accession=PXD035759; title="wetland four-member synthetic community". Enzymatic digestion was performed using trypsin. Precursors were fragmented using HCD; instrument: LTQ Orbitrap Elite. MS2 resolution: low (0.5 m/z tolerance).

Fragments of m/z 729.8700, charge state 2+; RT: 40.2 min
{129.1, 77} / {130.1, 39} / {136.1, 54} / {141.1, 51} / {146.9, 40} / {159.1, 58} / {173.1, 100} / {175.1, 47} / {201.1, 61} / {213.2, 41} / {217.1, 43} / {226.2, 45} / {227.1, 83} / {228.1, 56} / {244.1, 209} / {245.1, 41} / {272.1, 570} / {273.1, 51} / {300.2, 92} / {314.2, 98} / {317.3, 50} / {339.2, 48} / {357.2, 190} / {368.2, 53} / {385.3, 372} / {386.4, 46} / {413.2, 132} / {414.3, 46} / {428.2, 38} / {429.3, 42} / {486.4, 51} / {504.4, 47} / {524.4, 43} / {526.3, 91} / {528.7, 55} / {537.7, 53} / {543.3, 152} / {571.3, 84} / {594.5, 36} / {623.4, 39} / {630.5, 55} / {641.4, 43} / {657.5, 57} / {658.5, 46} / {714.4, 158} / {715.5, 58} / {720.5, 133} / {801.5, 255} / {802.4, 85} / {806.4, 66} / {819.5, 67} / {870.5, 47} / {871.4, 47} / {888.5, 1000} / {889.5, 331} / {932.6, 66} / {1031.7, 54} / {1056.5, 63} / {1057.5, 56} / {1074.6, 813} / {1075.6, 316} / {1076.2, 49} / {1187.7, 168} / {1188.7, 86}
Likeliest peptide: DGVLWSSGNGTPLR
Confidence in the match: 99%
Mods: none | Calculated mass: 1457.7263 Da | Share of listed intensity explained: 71% | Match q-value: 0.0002 | Protein match: Kelch repeat-containing protein (Ccel_1097, B8HZV6)
Peak assignments: 159.1 W immonium, 173.1 b2, 175.1 y1, 244.1 a3, 272.1 b3, 357.2 a4, 385.3 y3 or b4, 486.4 y4, 526.3 y5-17, 543.3 y5 or a5, 571.3 b5, 594.5 y11(2+), 630.5 a6, 657.5 y6, 714.4 y7, 715.5 y7 iso1, 801.5 y8, 802.4 b8, 870.5 y9-18, 888.5 y9, 889.5 y9 iso1, 1074.6 y10, 1075.6 y10 iso1, 1187.7 y11, 1188.7 y11 iso1